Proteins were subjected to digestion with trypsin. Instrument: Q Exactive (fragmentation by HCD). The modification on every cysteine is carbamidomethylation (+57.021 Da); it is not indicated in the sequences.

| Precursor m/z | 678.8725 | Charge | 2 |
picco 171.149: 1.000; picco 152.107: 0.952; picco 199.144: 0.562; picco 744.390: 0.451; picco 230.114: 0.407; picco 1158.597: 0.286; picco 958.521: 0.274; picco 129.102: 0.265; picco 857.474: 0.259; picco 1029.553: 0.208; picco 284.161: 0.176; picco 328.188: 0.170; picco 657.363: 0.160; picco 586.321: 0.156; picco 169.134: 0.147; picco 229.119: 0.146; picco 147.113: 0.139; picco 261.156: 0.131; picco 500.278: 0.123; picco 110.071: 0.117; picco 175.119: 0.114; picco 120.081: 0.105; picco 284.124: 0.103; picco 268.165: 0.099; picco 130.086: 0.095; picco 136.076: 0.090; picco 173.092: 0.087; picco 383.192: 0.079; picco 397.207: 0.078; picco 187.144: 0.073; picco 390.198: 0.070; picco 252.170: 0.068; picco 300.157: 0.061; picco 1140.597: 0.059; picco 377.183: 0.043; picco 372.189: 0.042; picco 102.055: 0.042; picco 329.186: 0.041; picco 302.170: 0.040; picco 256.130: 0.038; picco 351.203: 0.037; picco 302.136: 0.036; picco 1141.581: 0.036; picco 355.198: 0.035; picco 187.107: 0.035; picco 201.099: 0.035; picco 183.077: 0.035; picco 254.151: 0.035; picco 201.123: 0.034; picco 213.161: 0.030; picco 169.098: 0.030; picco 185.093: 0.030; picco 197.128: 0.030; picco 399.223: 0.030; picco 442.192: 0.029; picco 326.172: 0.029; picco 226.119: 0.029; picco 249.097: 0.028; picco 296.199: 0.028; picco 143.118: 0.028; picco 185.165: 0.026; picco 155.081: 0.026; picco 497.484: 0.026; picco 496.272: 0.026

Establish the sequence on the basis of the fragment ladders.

A neutral mass of 1355.730 Da follows from the precursor at m/z 678.8725 with charge 2+.

y ions, from the C-terminus, starting at water plus a proton (19.018):
y1 147.113: +128.095 = K
y2 261.156: +114.043 = N
y3 390.198: +129.042 = E
y? 586.321: +196.123 = a gap (could be P + V, in either order)
y? 657.363: +71.042 = A
y? 744.390: +87.027 = S
y? 857.474: +113.084 = L/I
y? 958.521: +101.047 = T
y? 1029.553: +71.032 = A
y? 1158.597: +129.044 = E
The last y ion falls 198.14 short of MH+, which corresponds to a gap consistent with V + V

b ions in order from the N-terminus, measured from a proton (1.007):
b2 199.144: +198.137 = a gap consistent with V + V
b3 328.188: +129.044 = E
b4 399.223: +71.035 = A

The steps fix <198.137>EATLSA<196.123>ENK, where a mass stands for residues that they leave open. Any L could be I.

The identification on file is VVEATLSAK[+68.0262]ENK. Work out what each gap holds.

198.137 Da is VV, whose residues add up to 198.137.
196.123 Da is K[+68.0262], whose residues add up to 196.121.
Its calculated mass is 1355.730 Da, and the precursor gives 1355.730.

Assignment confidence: secure
Interpreted peaks: 147.11 [y1+] | 261.16 [y2+] | 390.20 [y3+] | 586.32 [y4+] | 657.36 [y5+] | 744.39 [y6+] | 857.47 [y7+] | 958.52 [y8+] | 1029.55 [y9+] | 1158.60 [y10+] | 199.14 [b2+] | 328.19 [b3+] | 399.22 [b4+] | 129.10 [y1-H2O+] | 130.09 [y1-NH3+] | 372.19 [y3-H2O+] | 1140.60 [y10-H2O+] | 1141.58 [y10-NH3+] | 171.15 [a2+] | 155.08 [internal-AT-H2O] | 173.09 [internal-AT] | 201.12 [internal-LS] | 229.12 [internal-VE] | 268.17 [internal-AK[+68.0262]] | 284.12 [internal-EAT-H2O] | 284.16 [internal-TLS-H2O] | 300.16 [internal-VEA] | 302.14 [internal-EAT] | 302.17 [internal-TLS] | 326.17 [internal-K[+68.0262]E] | 355.20 [internal-SAK[+68.0262]] | 397.21 [internal-AK[+68.0262]E] | 102.06 [imm. E]